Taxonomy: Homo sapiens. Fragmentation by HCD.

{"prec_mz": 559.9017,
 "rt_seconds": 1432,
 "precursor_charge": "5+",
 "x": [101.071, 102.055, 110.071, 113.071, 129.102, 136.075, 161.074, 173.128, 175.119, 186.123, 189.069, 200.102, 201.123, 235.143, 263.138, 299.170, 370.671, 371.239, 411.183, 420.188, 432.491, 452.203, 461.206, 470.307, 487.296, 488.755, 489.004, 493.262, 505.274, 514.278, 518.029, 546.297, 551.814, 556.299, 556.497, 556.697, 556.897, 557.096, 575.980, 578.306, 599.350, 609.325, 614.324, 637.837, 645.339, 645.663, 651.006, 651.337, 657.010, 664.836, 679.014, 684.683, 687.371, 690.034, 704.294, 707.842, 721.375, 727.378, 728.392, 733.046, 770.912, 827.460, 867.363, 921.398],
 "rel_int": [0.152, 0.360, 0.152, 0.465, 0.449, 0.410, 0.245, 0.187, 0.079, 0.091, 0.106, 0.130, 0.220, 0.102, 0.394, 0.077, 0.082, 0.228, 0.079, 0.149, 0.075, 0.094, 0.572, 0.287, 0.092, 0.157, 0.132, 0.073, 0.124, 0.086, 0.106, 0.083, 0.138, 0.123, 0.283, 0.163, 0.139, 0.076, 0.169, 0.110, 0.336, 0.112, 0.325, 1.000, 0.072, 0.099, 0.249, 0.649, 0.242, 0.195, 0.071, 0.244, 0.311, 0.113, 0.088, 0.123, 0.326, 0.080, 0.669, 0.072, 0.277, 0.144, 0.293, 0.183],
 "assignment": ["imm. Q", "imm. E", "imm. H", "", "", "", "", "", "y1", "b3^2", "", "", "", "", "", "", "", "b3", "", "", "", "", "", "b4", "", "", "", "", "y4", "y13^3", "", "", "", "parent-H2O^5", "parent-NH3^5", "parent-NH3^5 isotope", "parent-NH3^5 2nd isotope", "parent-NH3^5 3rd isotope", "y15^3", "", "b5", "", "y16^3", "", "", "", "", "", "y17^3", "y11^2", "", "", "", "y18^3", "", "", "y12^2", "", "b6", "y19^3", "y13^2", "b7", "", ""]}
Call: RTIVEEVQDGKVISSREQVHQTTR
Match probability: 99%
PTMs: none
Bond coverage: 12 of 23
Protein's organism: Homo sapiens
Order not shown by the fragments: R1-I3, G10-K11, S14-H20, Q21-T23